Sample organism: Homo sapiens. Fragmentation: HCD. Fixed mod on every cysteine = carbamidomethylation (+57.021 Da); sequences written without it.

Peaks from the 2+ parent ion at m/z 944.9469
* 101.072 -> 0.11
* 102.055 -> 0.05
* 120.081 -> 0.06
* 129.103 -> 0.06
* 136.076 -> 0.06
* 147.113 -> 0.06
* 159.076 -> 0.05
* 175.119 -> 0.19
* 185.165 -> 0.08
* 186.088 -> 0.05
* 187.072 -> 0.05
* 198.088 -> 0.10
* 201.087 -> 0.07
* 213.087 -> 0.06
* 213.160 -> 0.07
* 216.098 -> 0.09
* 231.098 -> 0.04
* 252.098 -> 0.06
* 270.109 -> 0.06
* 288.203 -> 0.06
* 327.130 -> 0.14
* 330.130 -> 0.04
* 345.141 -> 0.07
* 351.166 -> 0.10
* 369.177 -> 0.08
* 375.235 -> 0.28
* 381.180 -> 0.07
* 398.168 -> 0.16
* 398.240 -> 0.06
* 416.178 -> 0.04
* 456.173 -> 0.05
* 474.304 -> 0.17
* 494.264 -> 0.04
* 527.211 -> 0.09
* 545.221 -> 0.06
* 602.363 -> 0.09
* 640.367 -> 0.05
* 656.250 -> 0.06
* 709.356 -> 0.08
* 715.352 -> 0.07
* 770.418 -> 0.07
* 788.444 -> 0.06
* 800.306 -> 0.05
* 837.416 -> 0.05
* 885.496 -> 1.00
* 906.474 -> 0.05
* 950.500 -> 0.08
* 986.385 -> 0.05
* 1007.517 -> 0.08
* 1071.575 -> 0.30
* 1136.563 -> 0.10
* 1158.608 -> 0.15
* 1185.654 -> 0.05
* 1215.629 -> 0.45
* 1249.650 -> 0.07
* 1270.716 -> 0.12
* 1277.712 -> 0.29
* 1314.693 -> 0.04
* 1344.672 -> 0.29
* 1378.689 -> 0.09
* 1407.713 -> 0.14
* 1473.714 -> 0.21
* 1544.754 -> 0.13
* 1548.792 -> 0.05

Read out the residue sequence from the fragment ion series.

Precursor neutral mass is 1887.879 Da (m/z 944.9469, charge state 2+).

y ladder, starting at 19.018 for water plus a proton, read from the C-terminus:
y1 175.119: +156.101 = R
y2 288.203: +113.084 = L/I
y3 375.235: +87.032 = S
y4 474.304: +99.069 = V
y5 602.363: +128.059 = Q
y6 788.444: +186.081 = W
y7 885.496: +97.052 = P
y8 1071.575: +186.079 = W
y9 1158.608: +87.033 = S
y10 1215.629: +57.021 = G
y11 1344.672: +129.043 = E
y12 1473.714: +129.042 = E
y13 1544.754: +71.040 = A
Final y -> MH+: 344.13 = a gap (residues unknown)

Beginning at a proton (1.007), read the b ions from the N-terminus:
b 216.098: +215.091 = possibly N + T, or Q + S
b 345.141: +129.043 = E
b 416.178: +71.037 = A
b 545.221: +129.043 = E

Together the steps give [gap 215.091]EAEEGSWPWQVSLR, with each open stretch written as its mass. L stands for leucine or isoleucine, which have the same mass.

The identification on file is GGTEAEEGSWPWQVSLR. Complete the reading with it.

215.091: GGT, 215.091 by calculation
Calculated mass 1887.875 Da; observed 1887.879 Da.

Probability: 99%
Explained peaks:
ion	m/z
imm. Q	101.072
imm. E	102.055
int(GT)	159.076
y1	175.119
int(EG)	187.072
b3-H2O	198.088
int(EA)	201.087
int(TE-H2O)	213.087
b3	216.098
int(TE)	231.098
y2	288.203
b4-H2O	327.130
int(EAE)	330.130
b4	345.141
y3	375.235
b5-H2O	398.168
b5	416.178
y4	474.304
b6-H2O	527.211
b6	545.221
y5	602.363
b7-H2O	656.250
y6	788.444
b9-H2O	800.306
y7	885.496
b10-H2O	986.385
y8	1071.575
y9	1158.608
y10	1215.629
y11	1344.672
y12	1473.714
y13	1544.754